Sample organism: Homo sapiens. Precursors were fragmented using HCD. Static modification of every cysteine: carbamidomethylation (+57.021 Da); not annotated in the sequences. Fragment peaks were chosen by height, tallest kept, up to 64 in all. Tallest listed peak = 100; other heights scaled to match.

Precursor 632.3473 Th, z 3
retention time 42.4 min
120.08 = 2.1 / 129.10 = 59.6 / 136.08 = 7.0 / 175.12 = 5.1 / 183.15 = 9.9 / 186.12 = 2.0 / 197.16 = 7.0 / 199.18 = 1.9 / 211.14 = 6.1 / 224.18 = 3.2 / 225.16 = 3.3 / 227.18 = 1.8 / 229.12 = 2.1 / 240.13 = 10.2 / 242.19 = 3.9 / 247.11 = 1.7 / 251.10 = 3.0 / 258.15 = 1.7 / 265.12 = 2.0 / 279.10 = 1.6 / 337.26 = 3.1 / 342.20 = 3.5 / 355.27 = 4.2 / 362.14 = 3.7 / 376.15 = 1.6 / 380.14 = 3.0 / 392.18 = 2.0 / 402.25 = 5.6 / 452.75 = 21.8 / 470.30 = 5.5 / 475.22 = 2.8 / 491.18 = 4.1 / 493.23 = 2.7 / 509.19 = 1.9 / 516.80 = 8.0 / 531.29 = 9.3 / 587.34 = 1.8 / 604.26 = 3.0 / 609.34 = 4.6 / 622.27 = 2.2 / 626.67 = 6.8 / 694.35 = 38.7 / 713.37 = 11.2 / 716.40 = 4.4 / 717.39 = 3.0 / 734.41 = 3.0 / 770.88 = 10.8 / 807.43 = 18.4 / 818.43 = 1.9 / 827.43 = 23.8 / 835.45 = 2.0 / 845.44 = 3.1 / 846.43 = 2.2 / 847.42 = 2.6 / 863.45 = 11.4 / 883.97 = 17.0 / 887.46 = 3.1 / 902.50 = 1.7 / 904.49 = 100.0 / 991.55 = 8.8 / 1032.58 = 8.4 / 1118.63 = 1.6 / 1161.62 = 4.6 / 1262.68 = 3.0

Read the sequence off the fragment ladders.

Precursor record: m/z 632.3473 | charge 3+ | neutral mass 1894.020 Da.

y ladder (C-terminus first), start = water + proton (19.018):
y1 175.12: +156.10 = R
y3 402.25: +227.13 = a gap that could be A + R, or L/I + N, or Q + V
y4 531.29: +129.04 = E
y5 694.35: +163.06 = Y
y6 807.43: +113.08 = L/I
y7 904.49: +97.06 = P
y8 1032.58: +128.09 = K
y9 1161.62: +129.04 = E
y10 1262.68: +101.06 = T
Last y ion to MH+: 632.35 = residues not identified by this step

We read the b series from the N-terminus, starting from a proton (1.007):
b2 242.19: +241.18 = a gap that could be K + L/I
b3 355.27: +113.08 = L/I
b4 470.30: +115.03 = D
b6 734.41: +264.11 = a gap that could be T + Y
b7 863.45: +129.04 = E
b8 991.55: +128.10 = K

Given the precursor mass, the b ion at 470.30 and the y ion at 1262.68 break bonds that are 163.05 apart: Y

Together the steps give <241.18>LDYTEKPLYE<227.13>R, with each open stretch written as its mass. L = Leu or Ile.

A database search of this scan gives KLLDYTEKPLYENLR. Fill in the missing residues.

241.18: KL, 241.179 by calculation
227.13: NL, 227.127 by calculation
Calculated mass 1894.020 Da; observed 1894.020 Da.

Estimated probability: 99%
Assignments:
* 904.49 = y7
* 694.35 = y5
* 827.43 = y13^2+
* 452.75 = y7^2+
* 807.43 = y6
* 883.97 = y14^2+
* 863.45 = b7
* 713.37 = y11^2+
* 770.88 = y12^2+
* 240.13 = int EK-18
* 183.15 = int PL-28
* 531.29 = y4
* 991.55 = b8
* 1032.58 = y8
* 516.80 = y8^2+
* 136.08 = Y immonium
* 626.67 = p-17^3+
* 211.14 = int PL
* 402.25 = y3
* 470.30 = b4
* 175.12 = y1
* 1161.62 = y9
* 716.40 = b6-18
* 355.27 = b3
* 242.19 = b2
* 362.14 = int DYT-18
* 342.20 = int LLD
* 225.16 = b2-17
* 224.18 = b2-18
* 845.44 = b7-18
* 887.46 = y7-17
* 337.26 = b3-18
* 734.41 = b6
* 251.10 = int DY-28
* 380.14 = int DYT
* 1262.68 = y10
* 493.23 = int LDYT
* 846.43 = b7-17
* 229.12 = int LD
* 392.18 = int LDY
* 265.12 = int YT
* 835.45 = a7
* 509.19 = int DYTE
* 818.43 = y13-18^2+
* 199.18 = int LL-28
* 227.18 = int LL
* 247.11 = int YT-18
* 258.15 = int EK
* 279.10 = int DY